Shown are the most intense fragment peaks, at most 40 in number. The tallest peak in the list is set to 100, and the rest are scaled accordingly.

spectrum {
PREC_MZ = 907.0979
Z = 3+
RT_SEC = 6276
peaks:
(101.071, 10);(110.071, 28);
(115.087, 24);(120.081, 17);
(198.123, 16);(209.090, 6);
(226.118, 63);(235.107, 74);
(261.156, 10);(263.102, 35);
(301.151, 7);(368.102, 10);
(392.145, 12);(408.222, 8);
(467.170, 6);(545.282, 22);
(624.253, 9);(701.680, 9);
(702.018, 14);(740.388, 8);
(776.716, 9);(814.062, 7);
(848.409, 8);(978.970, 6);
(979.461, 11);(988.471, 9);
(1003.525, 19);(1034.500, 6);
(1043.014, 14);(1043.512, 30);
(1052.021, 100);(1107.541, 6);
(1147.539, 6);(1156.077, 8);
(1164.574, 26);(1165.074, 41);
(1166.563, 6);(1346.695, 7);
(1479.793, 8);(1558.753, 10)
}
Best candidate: DFEPQPGNMSHPRPWLGLDHFNK
How sure: 90%
Modified residues: none; Elemental formula: C123H175N35O34S; Calculated monoisotopic mass: 2718.2761 Da; Mass error: -1.6 ppm; Source protein: Ubiquitin carboxyl-terminal hydrolase 7 (USP7, Q93009); Protein positions: 1062-1084; Neutral mass: 2718.272 Da; Order not shown by the fragments: D1-F2, P4-Q5, P6-H11, P12-D19, N22-K23
Annotation:
y2+ 261.156
y3+ 408.222
y4+ 545.282
y12+ 1479.793
y12++ 740.388
y18++ 1052.021
y20++ 1164.574
y20+++ 776.716
b2+ 263.102
b3+ 392.145
y18-H2O++ 1043.014
y18-NH3++ 1043.512
y19-NH3++ 1107.541
b20-H2O++ 1147.539
a2+ 235.107
internal-PQ-CO 198.123
internal-PQ 226.118
internal-PGNMSH 624.253
Imm-Q 101.071
Imm-H 110.071
Imm-F 120.081
y20++ 13C 1165.074

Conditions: Sample: Homo sapiens. The sample: material: cultured cells; method: SILAC triplex (light, medium, heavy), Q Exactive HCD DDA; mixed cell types: embryonic stem cells, embryonic stem cell-derived MSC, bone marrow-derived MSC; extract: nuclear protein fraction; fraction: 7. Peptides were produced with trypsin as the protease. Spectra were acquired by HCD fragmentation.